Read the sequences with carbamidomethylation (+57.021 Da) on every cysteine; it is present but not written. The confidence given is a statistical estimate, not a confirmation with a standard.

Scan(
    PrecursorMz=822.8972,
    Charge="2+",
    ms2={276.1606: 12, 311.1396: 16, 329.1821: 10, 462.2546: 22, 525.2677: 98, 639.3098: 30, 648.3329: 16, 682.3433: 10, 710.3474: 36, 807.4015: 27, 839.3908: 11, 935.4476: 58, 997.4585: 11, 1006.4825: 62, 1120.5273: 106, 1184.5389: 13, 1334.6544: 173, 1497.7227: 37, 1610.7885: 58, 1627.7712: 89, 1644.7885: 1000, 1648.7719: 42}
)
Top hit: FYK(hib)NAEGTWSVEK
Confidence in the match: very likely
Monoisotopic mass: 1643.7831 Da
Error: -2.0 ppm
Matched intensity: 86%
Backbone bonds with an ion: 8 of 12
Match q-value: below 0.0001
Protein: Methanethiol oxidase (Selenbp1, P17563)
Residues: 277-289
Organism: Mus musculus
Neutral mass: 1643.780 Da
Peaks accounted for: 311.1396 = b2, 462.2546 = y4, 525.2677 = b3, 639.3098 = b4, 648.3329 = y5, 710.3474 = b5, 839.3908 = b6, 935.4476 = y8, 997.4585 = b8, 1006.4825 = y9, 1120.5273 = y10, 1334.6544 = y11, 1497.7227 = y12, 1644.7885 = precursor

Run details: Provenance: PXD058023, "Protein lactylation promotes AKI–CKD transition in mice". Taxon: Mus musculus. Sample details: material: kidney. Enzymatic digestion was performed using trypsin. Acquisition was done on timsTOF Pro. Charge deconvolution was applied to those fragments whose charge was readable.